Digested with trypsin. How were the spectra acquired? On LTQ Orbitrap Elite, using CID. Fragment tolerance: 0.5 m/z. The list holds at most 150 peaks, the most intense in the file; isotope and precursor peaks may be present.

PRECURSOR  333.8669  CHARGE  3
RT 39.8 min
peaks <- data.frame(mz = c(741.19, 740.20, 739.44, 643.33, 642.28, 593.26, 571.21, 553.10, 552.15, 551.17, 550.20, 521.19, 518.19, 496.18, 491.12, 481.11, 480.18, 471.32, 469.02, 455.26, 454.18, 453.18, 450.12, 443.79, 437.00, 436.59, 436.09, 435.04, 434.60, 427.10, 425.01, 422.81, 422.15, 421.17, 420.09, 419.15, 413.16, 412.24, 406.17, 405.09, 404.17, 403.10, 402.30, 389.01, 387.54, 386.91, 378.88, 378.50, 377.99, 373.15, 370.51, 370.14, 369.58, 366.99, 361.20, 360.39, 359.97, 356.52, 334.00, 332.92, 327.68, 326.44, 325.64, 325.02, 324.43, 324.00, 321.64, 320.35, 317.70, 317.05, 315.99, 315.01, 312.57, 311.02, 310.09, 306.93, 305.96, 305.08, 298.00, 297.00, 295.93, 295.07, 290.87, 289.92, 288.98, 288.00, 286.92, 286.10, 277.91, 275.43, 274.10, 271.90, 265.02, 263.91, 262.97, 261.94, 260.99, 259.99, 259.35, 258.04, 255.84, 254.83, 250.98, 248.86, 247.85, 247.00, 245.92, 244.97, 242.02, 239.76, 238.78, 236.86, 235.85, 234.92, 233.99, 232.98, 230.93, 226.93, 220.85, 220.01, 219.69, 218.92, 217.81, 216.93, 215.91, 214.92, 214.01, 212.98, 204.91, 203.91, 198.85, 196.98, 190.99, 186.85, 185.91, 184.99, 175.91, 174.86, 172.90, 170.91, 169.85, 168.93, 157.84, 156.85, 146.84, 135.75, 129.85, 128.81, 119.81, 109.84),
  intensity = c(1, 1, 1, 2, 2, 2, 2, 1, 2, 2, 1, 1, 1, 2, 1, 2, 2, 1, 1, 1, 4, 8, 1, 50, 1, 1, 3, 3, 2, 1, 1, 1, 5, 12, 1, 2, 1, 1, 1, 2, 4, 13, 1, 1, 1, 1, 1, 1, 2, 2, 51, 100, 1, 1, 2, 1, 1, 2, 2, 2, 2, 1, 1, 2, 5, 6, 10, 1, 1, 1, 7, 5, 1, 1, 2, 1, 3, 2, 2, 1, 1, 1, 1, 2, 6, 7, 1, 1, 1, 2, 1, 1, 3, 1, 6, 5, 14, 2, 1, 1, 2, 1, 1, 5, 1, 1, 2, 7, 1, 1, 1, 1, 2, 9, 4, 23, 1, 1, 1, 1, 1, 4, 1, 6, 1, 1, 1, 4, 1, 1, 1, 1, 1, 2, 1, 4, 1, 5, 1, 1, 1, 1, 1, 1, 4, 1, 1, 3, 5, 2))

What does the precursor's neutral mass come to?
Evaluating 3 × (m/z − 1.00728) gives 998.579 Da.

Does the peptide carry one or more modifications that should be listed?
No, there is none to report.

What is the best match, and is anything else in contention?
LFDAPVPLK 90%

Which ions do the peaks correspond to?
232.98 -> a_2 | 260.99 -> b_2 | 370.14 -> y_7++ | 443.79 -> y_8++

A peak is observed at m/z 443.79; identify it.
The m/z 443.79 peak is y_8++, meaning the last 8 residues (FDAPVPLK), charge 2+.

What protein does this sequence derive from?
Nucleotidyltransferase family protein (EHI47_31765, A0A444HM05, Rhizobium leguminosarum), residues 326 to 334; number of other genes with the same peptide: 2.